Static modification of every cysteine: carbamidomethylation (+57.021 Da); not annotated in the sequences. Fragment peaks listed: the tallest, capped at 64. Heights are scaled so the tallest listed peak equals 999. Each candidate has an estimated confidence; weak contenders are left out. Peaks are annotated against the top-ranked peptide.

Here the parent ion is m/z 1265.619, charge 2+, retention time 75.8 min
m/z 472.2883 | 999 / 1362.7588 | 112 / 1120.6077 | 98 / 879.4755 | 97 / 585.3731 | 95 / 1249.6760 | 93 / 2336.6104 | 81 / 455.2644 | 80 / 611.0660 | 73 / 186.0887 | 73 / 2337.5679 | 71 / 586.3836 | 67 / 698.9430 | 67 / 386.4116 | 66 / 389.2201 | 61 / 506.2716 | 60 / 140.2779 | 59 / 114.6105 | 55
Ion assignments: 472.2883 [y(4)]; 585.3731 [y(5) +I]; 879.4755 [y(7) +YM]; 186.0887 [b(2) +NA]; 455.2644 [y(4)-NH3]
Call: NAGATCYMNSVIQQLYMIPSIR
Estimated probability: 60%
Other possibilities: something else - 40%
Measured neutral mass: 2529.223 Da

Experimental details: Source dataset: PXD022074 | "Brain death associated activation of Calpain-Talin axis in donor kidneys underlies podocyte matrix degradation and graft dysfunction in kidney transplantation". The sample was prepared from Homo sapiens. Experimental condition: run type: fraction series; material: kidney cortex biopsy, pooled; fraction: gel slice 04. The sample was digested using trypsin. Data acquired on Q Exactive HF.